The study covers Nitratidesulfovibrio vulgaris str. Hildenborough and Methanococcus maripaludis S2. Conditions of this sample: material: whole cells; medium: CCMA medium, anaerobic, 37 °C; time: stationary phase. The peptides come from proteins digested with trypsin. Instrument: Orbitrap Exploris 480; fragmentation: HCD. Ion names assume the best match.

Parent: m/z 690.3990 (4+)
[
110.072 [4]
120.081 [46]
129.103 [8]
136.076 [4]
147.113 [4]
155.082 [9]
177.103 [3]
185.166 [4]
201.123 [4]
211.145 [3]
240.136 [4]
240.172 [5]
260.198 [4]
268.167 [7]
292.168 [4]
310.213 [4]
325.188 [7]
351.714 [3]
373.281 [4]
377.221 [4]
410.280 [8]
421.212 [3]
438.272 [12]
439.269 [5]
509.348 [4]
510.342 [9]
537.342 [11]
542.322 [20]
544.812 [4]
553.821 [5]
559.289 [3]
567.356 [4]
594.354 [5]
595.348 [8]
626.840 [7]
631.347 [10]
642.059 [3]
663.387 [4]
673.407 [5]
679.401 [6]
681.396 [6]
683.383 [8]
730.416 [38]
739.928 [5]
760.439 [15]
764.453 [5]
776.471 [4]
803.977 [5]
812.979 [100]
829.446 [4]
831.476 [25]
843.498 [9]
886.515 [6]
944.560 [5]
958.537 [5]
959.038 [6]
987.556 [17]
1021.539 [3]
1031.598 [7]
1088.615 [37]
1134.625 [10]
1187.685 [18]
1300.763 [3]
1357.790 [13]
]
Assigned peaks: y1+ (147.11); y2+ (260.20); y3+ (373.28); y4+ (510.34); y5+ (673.41); y6+ (760.44); y7+ (831.48); y8+ (944.56); y9+ (1031.60); y10+ (1088.62); y10++ (544.81); y11+ (1187.69); y12+ (1300.76); y13+ (1357.79); y13++ (679.40); y15++ (764.45); y16++ (812.98); y16+++ (542.32); y17++ (886.52); y19++ (958.54); b2+ (292.17); b3+ (421.21); b5+ (631.35); b6+ (730.42); b7+ (843.50); b9+ (987.56); b10+ (1134.63); y1-H2O+ (129.10); y16-H2O++ (803.98); int(PG) (155.08); int(IS) (201.12); int(PL) (211.15); int(PGI) (268.17); int(PLV) (310.21); int(PGIG) (325.19); int(PGIGL) (438.27); int(PGIGLV) (537.34); int(PLVISG) (567.36); imm(H) (110.07); imm(F) (120.08); imm(Y) (136.08); y19++ isotope (959.04)
Best hit: YKEPLVISGFPGIGLVGSIASYHLLK (prob. 99%)
Mods: none; Mass error: +7.2 ppm; Share of listed intensity explained: 83%; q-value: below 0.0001; Protein match: Conserved hypothetical archaeal protein (MMP0914, Q6LYS4); Taxon: Methanococcus maripaludis; Residues whose order the peaks leave open: Y1-K2, P4-L5, S8-G9, G12-I13